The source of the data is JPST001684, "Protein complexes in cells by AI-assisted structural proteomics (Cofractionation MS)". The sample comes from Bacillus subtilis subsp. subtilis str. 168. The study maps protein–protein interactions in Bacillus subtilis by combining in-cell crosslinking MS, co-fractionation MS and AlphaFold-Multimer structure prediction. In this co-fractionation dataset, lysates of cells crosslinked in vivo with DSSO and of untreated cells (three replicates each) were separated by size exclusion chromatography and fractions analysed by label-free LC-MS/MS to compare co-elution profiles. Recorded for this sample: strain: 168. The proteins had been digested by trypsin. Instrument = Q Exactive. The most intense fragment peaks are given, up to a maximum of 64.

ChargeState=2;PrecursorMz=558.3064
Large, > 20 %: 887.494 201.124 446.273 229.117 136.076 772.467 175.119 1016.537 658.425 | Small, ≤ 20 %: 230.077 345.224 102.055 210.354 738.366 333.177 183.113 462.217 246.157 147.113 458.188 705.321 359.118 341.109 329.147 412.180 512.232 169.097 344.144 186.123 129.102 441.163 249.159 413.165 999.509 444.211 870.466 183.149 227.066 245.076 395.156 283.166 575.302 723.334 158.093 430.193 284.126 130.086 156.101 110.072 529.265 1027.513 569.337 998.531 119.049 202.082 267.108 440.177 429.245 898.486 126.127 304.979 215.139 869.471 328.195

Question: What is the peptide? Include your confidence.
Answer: VEDNVLTVAR, confident

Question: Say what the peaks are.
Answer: y8 = 887.49, a2 = 201.12, y4 = 446.27, b2 = 229.12, y7 = 772.47, y1 = 175.12, y9 = 1016.54, y6 = 658.43, internal DN = 230.08, y3 = 345.22, Imm-E = 102.06, y2 = 246.16, b4 = 458.19, internal EDN = 359.12, internal EDN-H2O = 341.11, internal DNV = 329.15, b3 = 344.14, b4-NH3 = 441.16, y9-NH3 = 999.51, internal ED-H2O = 227.07, internal ED = 245.08, y1-NH3 = 158.09, a4 = 430.19, y9-H2O = 998.53, internal DN-CO = 202.08, b4-H2O = 440.18, y4-NH3 = 429.25, internal LT = 215.14, y3-NH3 = 328.20

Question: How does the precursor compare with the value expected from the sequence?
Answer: The theoretical value, m/z 558.3064, yields a relative error of 0.0 ppm.

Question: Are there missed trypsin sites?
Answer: No site was missed.